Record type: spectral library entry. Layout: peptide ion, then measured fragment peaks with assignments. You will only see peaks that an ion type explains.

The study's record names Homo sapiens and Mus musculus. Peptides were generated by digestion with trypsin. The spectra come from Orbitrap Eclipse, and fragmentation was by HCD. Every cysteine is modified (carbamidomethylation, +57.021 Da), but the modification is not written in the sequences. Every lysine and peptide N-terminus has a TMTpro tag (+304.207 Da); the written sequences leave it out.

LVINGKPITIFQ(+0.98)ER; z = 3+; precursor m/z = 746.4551
120.08 19 imm(F)
158.09 13 y1-17
175.12 64 y1
287.14 8 y2-17
294.18 11 internal PIT-18
304.16 56 y2
305.21 62 tag ion
312.19 12 internal PIT
390.30 37 a1
418.30 100 b1
489.37 10 a2
490.33 8 internal GK
517.37 63 b2
580.27 15 y4
604.37 9 internal NGK
617.41 27 b6^2+
630.45 26 b3
693.36 9 y5
717.46 8 internal INGK
744.49 11 b4
773.01 10 b9^2+
794.40 19 y6
801.52 9 b5
804.45 8 y11^2+
907.49 8 y7
1004.54 85 y8
1493.87 16 y10
1607.91 16 y11
1720.99 8 y12
1721.99 14 y12 M+1
Match probability: 0.99

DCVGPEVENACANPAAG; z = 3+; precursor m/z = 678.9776
141.10 12 internal PA-28
147.08 5 y2
155.08 9 internal GP
169.10 17 internal PA
186.09 7 internal NA
199.11 8 internal PE-28
204.08 4 internal AC-28
212.10 6 internal NP
218.11 2 y3
226.08 3 internal EN-18
227.10 25 internal PE
229.12 5 internal EV
232.07 9 internal AC
240.13 7 internal PAA
244.09 3 internal EN
266.11 5 internal GPE-18
283.14 4 internal ANP
284.12 18 internal GPE
297.12 4 internal ENA-18
305.21 3 tag ion
315.13 4 internal ENA
315.17 13 y4
326.17 6 internal PEV
346.12 16 internal NAC
417.15 4 internal NACA
420.24 25 b1
455.21 5 internal PEVE
552.28 15 a2
569.26 2 internal PEVEN
580.27 60 b2
640.29 5 internal PEVENA
651.35 22 a3
736.36 100 b4
934.46 10 a6
962.46 47 b6
1033.53 3 a7
1043.51 2 b7-18
1061.52 15 b7
1190.57 10 b8
1304.61 4 b9
1375.65 4 b10
Match probability: 0.99